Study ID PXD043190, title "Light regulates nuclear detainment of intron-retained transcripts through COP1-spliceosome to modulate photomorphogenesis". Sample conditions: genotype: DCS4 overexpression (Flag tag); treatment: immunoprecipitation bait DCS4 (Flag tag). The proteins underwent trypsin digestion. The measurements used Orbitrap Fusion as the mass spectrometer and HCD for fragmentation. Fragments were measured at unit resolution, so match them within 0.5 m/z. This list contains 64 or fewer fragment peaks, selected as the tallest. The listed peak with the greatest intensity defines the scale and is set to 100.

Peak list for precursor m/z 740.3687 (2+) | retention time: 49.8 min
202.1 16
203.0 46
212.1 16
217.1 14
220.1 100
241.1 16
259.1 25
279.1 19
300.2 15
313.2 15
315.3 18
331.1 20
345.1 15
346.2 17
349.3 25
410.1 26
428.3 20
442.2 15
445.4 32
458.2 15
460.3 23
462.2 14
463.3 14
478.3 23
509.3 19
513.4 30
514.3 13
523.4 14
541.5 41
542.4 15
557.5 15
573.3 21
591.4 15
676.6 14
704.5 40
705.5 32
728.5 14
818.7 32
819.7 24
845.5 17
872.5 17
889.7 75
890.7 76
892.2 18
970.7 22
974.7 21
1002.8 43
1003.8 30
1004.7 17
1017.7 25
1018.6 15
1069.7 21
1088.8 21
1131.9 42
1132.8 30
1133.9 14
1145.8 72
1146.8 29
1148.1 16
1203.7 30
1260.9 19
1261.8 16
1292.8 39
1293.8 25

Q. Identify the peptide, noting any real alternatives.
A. KADLLYNAIEESN
Match confidence: firm
Other contenders: none

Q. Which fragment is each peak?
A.
y2 220.1
y3 349.3
y4 478.3
y5 591.4
b3 315.3
b4 428.3
b5 541.5
b6 704.5
b7 818.7
b8 889.7
b8++ 445.4
b9 1002.8
b10 1131.9
b11 1260.9
y4-H2O 460.3
b5-H2O 523.4
b8-NH3 872.5
a5 513.4
b5 M+1 542.4
b9 M+1 1003.8
b10 M+1 1132.8
b11 M+1 1261.8

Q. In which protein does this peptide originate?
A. Phosphoserine aminotransferase 1, chloroplastic (PSAT1, Q96255), residues 339 to 351 (other genes whose proteins hold it: 2).

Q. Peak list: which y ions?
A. y2, y3, y4 and y5.

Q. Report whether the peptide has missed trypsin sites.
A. 1, C-terminal to K1.

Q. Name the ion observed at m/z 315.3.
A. m/z 315.3 represents b3, namely the first 3 residues (KAD), charge 1+.